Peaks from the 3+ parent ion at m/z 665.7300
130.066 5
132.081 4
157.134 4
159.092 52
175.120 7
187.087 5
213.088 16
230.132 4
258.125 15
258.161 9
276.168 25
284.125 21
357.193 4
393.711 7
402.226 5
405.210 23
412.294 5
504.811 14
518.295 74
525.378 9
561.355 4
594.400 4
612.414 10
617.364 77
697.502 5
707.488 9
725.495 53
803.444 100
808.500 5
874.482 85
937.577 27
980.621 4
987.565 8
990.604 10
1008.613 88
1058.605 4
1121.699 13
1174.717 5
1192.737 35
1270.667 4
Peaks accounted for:
175.12: y1
276.17: y2
405.21: y3
518.30: y4
617.36: y5
803.44: y6
402.23: y6^2
874.48: y7
987.57: y8
1058.61: y9
412.29: b4
525.38: b5
612.41: b6
725.50: b7
937.58: b9
1008.61: b10
504.81: b10^2
1121.70: b11
561.36: b11^2
1192.74: b12
393.71: y6-NH3^2
594.40: b6-H2O
707.49: b7-H2O
990.60: b10-H2O
1174.72: b12-H2O
697.50: a7
980.62: a10
213.09: internal-PD
230.13: internal-AW-CO
258.13: internal-AW
284.13: internal-PDA
357.19: internal-AWV
159.09: imm W
Candidates:
1. KGLLLSIPDAIAWVLETR	0.99
Chemical formula: C93H155N23O25 | Calculated mass: 1994.1564 Da | Precursor mass error: +5.9 ppm | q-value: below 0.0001 | Species: Nitratidesulfovibrio vulgaris | Residues whose order the peaks leave open: K1-L4, P8-D9

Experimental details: Organisms in this study: Nitratidesulfovibrio vulgaris str. Hildenborough and Methanococcus maripaludis S2. Sample details: material: whole cells; medium: CCMA medium, anaerobic, 37 °C; time: stationary phase. Proteins were subjected to digestion with trypsin. Fragmentation: HCD; instrument: Orbitrap Exploris 480.